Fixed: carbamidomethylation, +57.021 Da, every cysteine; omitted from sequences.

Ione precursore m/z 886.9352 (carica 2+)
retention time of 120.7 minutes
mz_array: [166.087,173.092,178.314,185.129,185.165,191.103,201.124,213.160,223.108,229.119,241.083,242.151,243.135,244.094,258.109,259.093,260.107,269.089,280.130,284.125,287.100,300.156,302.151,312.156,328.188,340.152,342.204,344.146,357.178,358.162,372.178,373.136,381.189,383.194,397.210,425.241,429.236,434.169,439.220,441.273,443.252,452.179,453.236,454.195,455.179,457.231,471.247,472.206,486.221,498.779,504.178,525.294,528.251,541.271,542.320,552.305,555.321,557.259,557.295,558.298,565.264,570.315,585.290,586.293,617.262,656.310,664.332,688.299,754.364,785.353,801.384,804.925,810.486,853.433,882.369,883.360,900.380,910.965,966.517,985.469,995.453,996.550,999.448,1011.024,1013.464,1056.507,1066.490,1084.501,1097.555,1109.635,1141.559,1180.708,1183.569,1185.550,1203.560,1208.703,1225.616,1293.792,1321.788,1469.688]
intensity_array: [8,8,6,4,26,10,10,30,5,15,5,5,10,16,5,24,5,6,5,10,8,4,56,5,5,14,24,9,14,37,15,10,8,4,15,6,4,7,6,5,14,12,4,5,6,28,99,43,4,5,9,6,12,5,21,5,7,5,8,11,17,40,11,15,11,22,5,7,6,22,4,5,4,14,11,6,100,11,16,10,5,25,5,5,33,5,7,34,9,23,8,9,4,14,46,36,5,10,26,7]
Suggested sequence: VIEEVPGELMQEDLAT
Confidence: 0.99
Mods: none
Elemental formula: C76H125N17O29S
Precursor error: +0.5 ppm
Intensity explained: 38%
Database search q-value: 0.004
Order not shown by the fragments: V1-I2, P6-E8, E12-D13, A15-T16
Ions assigned: 471.247 b4; 1203.560 y11; 570.315 b5; 358.162 int. EEV; 213.160 b2; 185.165 a2; 342.204 b3; 656.310 int. PGELMQ; 542.320 a5; 966.517 b9; 372.178 int. IEE; 397.210 int. PGEL; 853.433 b8; 443.252 a4; 1185.550 y11-H2O; 340.152 int. EEV-H2O; 528.251 int. PGELM; 284.125 int. PGE; 191.103 y2; 373.136 int. QED; 504.178 int. MQED; 1097.555 b10; 173.092 y2-H2O; 1469.688 b13; 552.305 b5-H2O; 1225.616 b11; 486.221 int. QEDL; 300.156 int. GEL; 383.194 int. EVPG; 453.236 b4-H2O

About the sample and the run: Sample from Homo sapiens. Sample conditions: method: Orbitrap Fusion Lumos, chymotrypsin digest, EThcD. Digested with chymotrypsin. The experiment used HCD for fragmentation.